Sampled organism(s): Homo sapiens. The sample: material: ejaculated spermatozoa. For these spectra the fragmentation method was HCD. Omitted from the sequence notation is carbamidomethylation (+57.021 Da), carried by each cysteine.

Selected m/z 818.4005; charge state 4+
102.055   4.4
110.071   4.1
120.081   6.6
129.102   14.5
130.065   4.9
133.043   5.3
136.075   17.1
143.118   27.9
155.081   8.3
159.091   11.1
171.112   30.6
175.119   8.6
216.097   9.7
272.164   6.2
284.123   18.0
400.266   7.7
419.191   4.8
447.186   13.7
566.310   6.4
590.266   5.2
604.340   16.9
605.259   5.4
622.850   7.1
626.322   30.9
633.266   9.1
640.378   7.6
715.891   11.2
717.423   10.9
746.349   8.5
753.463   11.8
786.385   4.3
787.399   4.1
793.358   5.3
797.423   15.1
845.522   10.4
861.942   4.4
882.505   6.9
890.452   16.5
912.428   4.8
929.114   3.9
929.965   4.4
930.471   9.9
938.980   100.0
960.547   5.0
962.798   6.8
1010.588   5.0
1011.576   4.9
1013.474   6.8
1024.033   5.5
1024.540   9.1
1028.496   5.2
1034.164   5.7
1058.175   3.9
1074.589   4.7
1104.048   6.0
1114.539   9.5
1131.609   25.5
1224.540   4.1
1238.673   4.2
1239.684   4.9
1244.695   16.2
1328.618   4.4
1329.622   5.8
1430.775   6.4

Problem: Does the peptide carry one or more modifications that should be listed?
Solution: Nope.

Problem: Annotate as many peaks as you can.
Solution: 175.119 = y1 +R | 604.340 = y5 | 717.423 = y6 +I | 845.522 = y7 +K | 960.547 = y8 +D | 1074.589 = y9 +N | 1131.609 = y10 +G | 566.310 = y10²⁺ | 1244.695 = y11 +L | 622.850 = y11²⁺ | 1430.775 = y12 +W | 715.891 = y12²⁺ | 797.423 = y13²⁺ +Y | 861.942 = y14²⁺ +E | 890.452 = y15²⁺ +G | 938.980 = y16²⁺ +P | 626.322 = y16³⁺ | 1024.033 = y18²⁺ +GL | 1104.048 = y19²⁺ +C | 1034.164 = y27³⁺ | 171.112 = b2 +VA | 272.164 = b3 +T | 787.399 = b8 | 1224.540 = b11 +NYC | 746.349 = b14²⁺ +GLP | 930.471 = y16-NH3²⁺ | 143.118 = a2 | 155.081 = PG internal | 216.097 = TN internal | 284.123 = PGE internal | 447.186 = PGEY internal | 633.266 = PGEYW internal | 102.055 = E immonium | 133.043 = C(cam) immonium | 136.075 = Y immonium | 159.091 = W immonium | 1024.540 = y18²⁺+i

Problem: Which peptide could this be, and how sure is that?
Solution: VATNTDGKNYCGLPGEYWLGNDKISQLTR (secure, 99%)
Looks chimeric with: RIQEIIEQLDVTTSEYEKEK/3 at m/z 817.76, with 640.378 = b5 | 753.463 = b6 | 882.505 = b7 | 912.428 = y7 | 1013.474 = y8 | 1238.673 = b10 | 1328.618 = y11